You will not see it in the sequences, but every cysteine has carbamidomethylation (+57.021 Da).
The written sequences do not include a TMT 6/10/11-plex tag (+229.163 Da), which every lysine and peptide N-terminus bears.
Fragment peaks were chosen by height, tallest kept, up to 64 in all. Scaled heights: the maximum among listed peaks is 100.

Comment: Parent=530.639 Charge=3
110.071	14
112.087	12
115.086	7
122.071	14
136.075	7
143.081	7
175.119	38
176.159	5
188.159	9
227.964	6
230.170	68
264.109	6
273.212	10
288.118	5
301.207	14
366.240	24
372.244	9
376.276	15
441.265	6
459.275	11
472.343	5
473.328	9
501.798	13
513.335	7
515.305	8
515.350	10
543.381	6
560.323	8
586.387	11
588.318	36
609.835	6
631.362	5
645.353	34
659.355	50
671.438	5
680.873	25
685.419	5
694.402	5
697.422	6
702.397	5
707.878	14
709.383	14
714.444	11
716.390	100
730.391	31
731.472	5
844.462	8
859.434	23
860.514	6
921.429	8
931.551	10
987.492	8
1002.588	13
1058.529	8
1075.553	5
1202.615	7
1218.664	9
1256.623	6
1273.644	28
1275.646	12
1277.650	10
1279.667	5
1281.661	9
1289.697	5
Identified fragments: 175.12 y1 +R, 731.47 y4 +QAK, 366.24 y4 2+, 860.51 y5 +E, 931.55 y6 +A, 1002.59 y7 +A, 501.80 y7 2+, 1218.66 y9 +SE, 609.84 y9 2+, 1289.70 y10 +A, 645.35 y10 2+, 301.21 b1 +A, 372.24 b2 +A, 459.28 b3 +S, 588.32 b4 +E, 659.36 b5 +A, 730.39 b6 +A, 859.43 b7 +E, 987.49 b8 +Q, 1058.53 b9 +A, 515.35 y2-NH3, 586.39 y3-NH3, 714.44 y4-NH3, 441.27 b3-H2O, 273.21 a1, 560.32 a4, 631.36 a5, 702.40 a6, 115.09 internal-AA-CO, 143.08 internal-AA, 288.12 internal-ASE, 112.09 immonium R-NH3, 230.17 cleaved tag
Best match: AASEAAEQAKR
ID confidence: 0.99
PTMs: only the fixed ones
Elemental formula: C61[13C]8H118N18[15N]2O22
Matched intensity: 57%
Cleavages seen: 10 of 10
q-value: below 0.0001
Precursor neutral mass: 1588.895 Da

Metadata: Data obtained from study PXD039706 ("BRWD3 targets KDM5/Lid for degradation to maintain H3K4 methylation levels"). This one is from Drosophila melanogaster. Recorded for this sample: material: embryos; time: 18-24 h after egg laying; extract: anti-HA immunoprecipitation; mixed conditions: BRWD3-HA IP and Oregon-R control IP, 3 replicates each. Protease used: trypsin. Run on Orbitrap Fusion, fragmented with HCD.